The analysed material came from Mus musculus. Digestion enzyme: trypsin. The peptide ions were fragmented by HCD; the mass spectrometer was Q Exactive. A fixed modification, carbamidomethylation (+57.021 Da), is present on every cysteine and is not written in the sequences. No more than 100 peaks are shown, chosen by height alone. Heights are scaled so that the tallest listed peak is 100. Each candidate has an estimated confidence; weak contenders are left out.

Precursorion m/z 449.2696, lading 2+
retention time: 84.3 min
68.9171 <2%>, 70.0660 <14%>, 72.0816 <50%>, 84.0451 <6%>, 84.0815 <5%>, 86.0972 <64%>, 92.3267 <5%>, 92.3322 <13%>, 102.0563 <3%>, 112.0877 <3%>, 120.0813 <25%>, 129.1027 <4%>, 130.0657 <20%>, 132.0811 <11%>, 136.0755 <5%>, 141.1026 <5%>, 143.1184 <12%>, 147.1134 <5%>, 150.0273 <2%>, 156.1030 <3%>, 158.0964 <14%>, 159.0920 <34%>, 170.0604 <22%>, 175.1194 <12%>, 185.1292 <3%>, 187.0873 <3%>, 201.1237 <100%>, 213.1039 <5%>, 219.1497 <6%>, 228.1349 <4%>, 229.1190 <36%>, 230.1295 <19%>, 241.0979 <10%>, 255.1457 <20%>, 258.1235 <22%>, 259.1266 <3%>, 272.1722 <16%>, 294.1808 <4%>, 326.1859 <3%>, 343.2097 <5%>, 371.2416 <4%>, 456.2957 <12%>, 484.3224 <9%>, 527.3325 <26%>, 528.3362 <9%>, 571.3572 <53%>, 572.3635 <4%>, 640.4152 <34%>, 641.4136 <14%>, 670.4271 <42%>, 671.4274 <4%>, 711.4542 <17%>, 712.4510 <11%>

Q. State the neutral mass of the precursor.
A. The expression (m/z − 1.00728) × 2 evaluates to 896.525 Da.

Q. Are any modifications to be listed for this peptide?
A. No, none.

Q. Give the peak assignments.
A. 70.0660 imm. P, 86.0972 imm. L/I, 112.0877 imm. R-NH3, 159.0920 imm. W, 175.1194 y1, 230.1295 a2, 255.1457 y2-NH3, 258.1235 b2, 259.1266 b2 M+1, 272.1722 y2, 326.1859 y3-NH3, 343.2097 y3, 456.2957 y4, 527.3325 y5, 528.3362 y5 M+1, 640.4152 y6, 641.4136 y6 M+1, 711.4542 y7, 712.4510 y7 M+1

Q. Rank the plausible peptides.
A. WALALAPR
Reliability: confident, 99%

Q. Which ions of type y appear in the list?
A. y1, y2, y3, y4, y5, y6 and y7.

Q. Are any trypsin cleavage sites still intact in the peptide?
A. It has none.

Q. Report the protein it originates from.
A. Metal transporter CNNM3 (Cnnm3, Q32NY4), residues 253 to 260.